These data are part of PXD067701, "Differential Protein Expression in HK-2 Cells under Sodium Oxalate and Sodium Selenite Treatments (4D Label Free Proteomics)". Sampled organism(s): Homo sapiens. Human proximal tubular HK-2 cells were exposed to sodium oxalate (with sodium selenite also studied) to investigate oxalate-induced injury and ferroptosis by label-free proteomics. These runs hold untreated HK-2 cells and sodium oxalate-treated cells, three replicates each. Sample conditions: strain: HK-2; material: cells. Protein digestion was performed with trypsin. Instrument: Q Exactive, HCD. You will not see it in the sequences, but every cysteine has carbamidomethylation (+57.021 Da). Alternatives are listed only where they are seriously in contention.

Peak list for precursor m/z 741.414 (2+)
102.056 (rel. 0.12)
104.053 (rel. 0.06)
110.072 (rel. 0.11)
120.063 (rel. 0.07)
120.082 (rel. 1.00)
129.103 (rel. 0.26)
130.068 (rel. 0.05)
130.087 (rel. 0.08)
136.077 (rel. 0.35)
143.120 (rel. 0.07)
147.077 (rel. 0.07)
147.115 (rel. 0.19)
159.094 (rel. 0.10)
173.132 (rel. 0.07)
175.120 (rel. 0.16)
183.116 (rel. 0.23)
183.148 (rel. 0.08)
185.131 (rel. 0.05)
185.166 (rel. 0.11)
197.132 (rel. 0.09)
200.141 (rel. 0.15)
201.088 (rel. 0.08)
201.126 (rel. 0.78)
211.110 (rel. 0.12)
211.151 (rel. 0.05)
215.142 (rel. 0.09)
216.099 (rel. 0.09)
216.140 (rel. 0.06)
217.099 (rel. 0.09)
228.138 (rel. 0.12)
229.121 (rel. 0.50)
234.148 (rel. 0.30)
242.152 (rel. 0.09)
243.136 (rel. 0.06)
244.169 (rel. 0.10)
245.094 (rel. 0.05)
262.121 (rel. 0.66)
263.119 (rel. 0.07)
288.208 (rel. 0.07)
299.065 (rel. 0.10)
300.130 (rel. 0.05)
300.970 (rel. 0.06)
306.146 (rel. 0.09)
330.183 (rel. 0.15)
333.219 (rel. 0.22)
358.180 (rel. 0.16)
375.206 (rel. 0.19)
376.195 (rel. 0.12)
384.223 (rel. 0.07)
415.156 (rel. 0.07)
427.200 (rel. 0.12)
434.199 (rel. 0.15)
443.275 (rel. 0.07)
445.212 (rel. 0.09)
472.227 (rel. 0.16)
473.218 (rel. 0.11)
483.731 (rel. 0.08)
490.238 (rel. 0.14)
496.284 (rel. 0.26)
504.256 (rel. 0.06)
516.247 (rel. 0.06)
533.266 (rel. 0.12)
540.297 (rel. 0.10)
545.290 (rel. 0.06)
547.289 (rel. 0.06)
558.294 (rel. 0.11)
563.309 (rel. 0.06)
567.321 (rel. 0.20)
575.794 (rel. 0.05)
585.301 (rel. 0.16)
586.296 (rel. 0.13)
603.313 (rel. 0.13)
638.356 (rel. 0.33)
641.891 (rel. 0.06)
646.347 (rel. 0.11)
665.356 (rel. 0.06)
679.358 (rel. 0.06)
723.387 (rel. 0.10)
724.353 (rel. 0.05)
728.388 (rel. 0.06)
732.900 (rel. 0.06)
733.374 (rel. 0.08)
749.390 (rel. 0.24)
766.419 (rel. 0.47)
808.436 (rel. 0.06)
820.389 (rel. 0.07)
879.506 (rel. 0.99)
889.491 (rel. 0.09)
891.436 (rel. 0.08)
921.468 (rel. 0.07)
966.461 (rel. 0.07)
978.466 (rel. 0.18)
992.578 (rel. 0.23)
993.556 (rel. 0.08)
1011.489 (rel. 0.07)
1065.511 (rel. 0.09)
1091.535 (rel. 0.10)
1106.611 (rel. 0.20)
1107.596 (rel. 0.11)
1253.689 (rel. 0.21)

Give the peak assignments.
120.082 F immonium, 879.506 y8, 201.126 a2, 262.121 int FN, 229.121 b2, 766.419 y7, 136.077 Y immonium, 638.356 y6, 234.148 y2, 496.284 y4, 129.103 y1-H2O, 749.390 y7-NH3, 992.578 y9, 333.219 y3, 1253.689 y11, 1106.611 y10, 567.321 y5, 375.206 y7-NH3²⁺, 147.115 y1, 472.227 b4-H2O, 585.301 b5-H2O, 358.180 b3-H2O, 200.141 int NI-CO, 490.238 b4, 603.313 b5, 586.296 b5-NH3, 102.056 a1, 211.110 b2-H2O, 376.195 b3, 228.138 int NI, 473.218 b4-NH3, 306.146 int AAY, 242.152 int LQ, 130.087 y1-NH3, 732.900 precursor-NH3²⁺, 216.140 y2-H2O

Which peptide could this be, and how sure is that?
EVFNILQAAYVSK
Confidence: confident

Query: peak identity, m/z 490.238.
For m/z 490.238, the assignment is b4: the first 4 residues (EVFN), charge 1+.